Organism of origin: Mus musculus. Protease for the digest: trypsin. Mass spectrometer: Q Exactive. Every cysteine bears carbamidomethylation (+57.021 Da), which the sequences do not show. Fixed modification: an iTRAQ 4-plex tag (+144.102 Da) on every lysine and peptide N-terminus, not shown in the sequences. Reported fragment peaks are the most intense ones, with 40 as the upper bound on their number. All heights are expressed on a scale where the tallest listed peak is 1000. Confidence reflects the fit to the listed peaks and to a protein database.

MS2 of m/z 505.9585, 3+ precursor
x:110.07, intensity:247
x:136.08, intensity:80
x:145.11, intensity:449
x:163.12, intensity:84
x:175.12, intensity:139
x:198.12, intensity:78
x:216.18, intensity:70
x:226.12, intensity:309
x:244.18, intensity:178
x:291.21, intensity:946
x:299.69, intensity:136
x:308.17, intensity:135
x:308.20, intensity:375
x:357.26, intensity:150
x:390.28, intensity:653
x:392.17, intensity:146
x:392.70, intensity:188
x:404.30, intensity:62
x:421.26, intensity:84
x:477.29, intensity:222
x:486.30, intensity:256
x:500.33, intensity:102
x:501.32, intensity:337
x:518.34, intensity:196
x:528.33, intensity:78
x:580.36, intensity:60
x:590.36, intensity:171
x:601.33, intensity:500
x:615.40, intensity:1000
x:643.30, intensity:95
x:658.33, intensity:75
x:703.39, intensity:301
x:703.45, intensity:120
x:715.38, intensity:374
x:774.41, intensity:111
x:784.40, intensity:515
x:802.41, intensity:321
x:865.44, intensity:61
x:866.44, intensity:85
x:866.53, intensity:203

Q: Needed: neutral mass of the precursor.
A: Neutral mass = 3 × (m/z − 1.00728) = 1514.854 Da.

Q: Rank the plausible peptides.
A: VLEDNSVPQVK (prob. 99%)

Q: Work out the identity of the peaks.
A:
145.11 → whole tag
198.12 → int. PQ-CO
216.18 → a1
226.12 → int. PQ
244.18 → b1
291.21 → y1
299.69 → y4-NH3^2
308.20 → y4^2
357.26 → b2
390.28 → y2
486.30 → b3
500.33 → y3-H2O
501.32 → y3-NH3
518.34 → y3
601.33 → b4
615.40 → y4
715.38 → b5
774.41 → a6
784.40 → b6-H2O
802.41 → b6

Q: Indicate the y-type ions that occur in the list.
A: y1, y2, y3 and y4.

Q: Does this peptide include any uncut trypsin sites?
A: No.

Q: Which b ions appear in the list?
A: b1, b2, b3, b4, b5 and b6.

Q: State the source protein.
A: Pyruvate dehydrogenase E1 component subunit beta, mitochondrial (Pdhb, Q9D051), residues 337 to 347.